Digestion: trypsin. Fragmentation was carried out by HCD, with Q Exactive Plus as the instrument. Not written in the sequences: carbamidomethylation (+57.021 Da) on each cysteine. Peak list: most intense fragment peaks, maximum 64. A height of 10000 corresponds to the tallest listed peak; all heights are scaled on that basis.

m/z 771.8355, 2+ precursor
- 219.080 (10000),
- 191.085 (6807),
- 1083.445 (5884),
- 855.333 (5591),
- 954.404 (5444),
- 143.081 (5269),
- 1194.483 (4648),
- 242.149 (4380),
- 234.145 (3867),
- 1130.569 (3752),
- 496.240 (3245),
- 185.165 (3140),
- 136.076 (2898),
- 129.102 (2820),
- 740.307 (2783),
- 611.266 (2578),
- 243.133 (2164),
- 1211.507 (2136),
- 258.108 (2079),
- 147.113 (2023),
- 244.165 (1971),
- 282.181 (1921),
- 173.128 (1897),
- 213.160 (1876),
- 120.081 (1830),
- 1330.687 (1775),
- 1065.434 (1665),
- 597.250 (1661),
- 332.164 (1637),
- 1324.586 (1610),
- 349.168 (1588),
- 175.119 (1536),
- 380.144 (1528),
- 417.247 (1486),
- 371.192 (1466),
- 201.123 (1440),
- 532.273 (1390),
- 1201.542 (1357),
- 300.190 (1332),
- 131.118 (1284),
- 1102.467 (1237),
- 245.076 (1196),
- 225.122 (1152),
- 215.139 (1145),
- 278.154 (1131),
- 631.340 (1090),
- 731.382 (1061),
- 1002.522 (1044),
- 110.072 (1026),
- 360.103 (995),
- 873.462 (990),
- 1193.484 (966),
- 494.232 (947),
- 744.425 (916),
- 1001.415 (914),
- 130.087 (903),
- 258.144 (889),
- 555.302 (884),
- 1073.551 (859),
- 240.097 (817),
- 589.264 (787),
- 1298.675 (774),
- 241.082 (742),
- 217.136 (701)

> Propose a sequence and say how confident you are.
SMIQEVDEDFDSK, near certain, 99%

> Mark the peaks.
147.113 y1
234.145 y2
349.168 y3
496.240 y4
611.266 y5
740.307 y6
855.333 y7
954.404 y8
1083.445 y9
1211.507 y10
1324.586 y11
219.080 b2
332.164 b3
589.264 b5
129.102 y1-18
130.087 y1-17
1065.434 y9-18
1193.484 y10-18
597.250 y10-18^2
191.085 a2
240.097 int(QE-18)
242.149 int(IQ)
245.076 int(DE)
258.108 int(QE)
360.103 int(DED)
371.192 int(IQE)
120.081 imm F

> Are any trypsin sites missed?
There are none.

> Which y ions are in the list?
y1, y2, y3, y4, y5, y6, y7, y8, y9, y10 and y11.

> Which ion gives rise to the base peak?
The peak at m/z 219.080 is assigned to b2, which represents the first 2 residues (SM), charge 1+.